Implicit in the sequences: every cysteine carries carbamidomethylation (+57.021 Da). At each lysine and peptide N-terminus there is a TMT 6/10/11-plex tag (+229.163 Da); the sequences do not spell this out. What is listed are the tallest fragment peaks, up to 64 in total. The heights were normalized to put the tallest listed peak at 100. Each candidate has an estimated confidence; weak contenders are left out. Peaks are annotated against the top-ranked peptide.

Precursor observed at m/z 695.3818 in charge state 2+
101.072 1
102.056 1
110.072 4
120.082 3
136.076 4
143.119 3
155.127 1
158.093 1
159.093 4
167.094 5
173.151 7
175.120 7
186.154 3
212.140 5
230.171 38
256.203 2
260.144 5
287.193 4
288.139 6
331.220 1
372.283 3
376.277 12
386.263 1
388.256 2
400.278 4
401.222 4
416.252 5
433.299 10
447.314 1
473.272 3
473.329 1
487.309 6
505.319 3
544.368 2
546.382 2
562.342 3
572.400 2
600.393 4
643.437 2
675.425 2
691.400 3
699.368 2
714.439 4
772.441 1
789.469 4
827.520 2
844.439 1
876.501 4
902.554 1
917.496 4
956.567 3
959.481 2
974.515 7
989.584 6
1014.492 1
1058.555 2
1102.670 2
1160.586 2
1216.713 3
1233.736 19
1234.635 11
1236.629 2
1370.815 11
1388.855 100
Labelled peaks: y1 +K 376.277; y2 +E 505.319; y3 +W 691.400; y5 +PE 917.496; y6 +G 974.515; b1 +W 416.252; b2 +G 473.272; b4 +PE 699.368; b6 +WE 1014.492; y2-H2O 487.309; a1 388.256; imm(E) 102.056; imm(W) 159.093; intact tag 230.171
Leading candidate: WGPEWEK
P(correct): 0.90
Next best: n/a
Precursor mass error: -0.3 ppm | Protein match: Valine--tRNA ligase (valS, Q0K841) | Neutral mass: 1388.749 Da | Stretches of unproven order: P3-E4

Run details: The sample originates from Cupriavidus necator H16. Protease used: trypsin. Instrument | Q Exactive. Fragment peaks have been charge-reduced to 1+ wherever their charge could be determined.